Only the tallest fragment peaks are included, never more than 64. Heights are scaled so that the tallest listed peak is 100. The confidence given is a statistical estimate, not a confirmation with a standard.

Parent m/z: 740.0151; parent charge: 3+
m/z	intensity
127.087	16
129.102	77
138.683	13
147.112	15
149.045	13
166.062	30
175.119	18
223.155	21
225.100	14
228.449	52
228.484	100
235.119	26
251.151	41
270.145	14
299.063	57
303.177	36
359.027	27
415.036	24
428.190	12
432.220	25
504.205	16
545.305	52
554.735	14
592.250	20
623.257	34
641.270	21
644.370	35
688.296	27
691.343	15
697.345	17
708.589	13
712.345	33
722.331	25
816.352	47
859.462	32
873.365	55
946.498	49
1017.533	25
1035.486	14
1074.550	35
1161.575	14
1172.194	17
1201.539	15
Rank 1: SREEGEQGPSSGASSQVLEQR - 0.99
PTMs: none; Formula: C87H144N30O38; Error: -1.0 ppm; Matched intensity: 38%; Backbone bonds with an ion: 13 of 20; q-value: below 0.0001; From protein: BAH and coiled-coil domain-containing protein 1 (BAHCC1, Q9P281); Location: 1217-1237; Taxon: Homo sapiens; Precursor neutral mass: 2217.023 Da; Residues the ladder does not order: S1-E6, P9-S10, S15-Q16
Peak identities:
873.37 → b8
545.31 → y4
946.50 → y8
816.35 → b7
303.18 → y2
644.37 → y5
1074.55 → y10
859.46 → y7
688.30 → b6
1017.53 → y9
432.22 → y3
592.25 → b12-H2O^2+
175.12 → y1
1161.58 → y11
428.19 → b8-H2O^2+

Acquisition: The sample is from Homo sapiens. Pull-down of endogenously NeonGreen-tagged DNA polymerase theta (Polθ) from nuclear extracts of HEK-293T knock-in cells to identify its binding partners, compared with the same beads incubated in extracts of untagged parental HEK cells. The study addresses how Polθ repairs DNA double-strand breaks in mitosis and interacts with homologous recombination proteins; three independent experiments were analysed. Sample conditions: strain: HEK-293T; material: nuclear extract; extract: mNeonGreen-Trap immunoprecipitation. The protein sample was treated with trypsin for digestion. Recorded with HCD fragmentation (instrument: Orbitrap Exploris 480).